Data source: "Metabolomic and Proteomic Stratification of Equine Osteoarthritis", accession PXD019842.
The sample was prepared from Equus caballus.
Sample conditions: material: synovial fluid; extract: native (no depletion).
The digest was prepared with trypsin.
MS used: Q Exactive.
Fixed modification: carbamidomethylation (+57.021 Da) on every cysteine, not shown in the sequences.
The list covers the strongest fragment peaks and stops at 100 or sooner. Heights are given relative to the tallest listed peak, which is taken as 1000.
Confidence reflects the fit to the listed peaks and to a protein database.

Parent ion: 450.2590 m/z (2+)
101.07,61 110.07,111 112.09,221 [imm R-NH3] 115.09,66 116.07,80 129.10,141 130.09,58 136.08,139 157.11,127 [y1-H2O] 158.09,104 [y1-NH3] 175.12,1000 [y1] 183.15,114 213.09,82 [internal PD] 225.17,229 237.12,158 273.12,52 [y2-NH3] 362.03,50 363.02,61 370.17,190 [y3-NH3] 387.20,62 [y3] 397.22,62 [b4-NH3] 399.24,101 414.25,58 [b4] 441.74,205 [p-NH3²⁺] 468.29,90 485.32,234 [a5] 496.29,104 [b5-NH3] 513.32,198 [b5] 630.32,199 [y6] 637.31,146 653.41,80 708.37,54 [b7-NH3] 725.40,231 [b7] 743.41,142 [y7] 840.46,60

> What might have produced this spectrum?
RLSGVPDR
Match probability: 99%

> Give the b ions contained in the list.
b4, b5 and b7.

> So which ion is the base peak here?
Ion y1 is the peak at m/z 175.12: the last residue (R), charge 1+.

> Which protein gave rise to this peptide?
Immunoglobulin V-set domain-containing protein (A0A5F5PZ33), residues 96 to 103.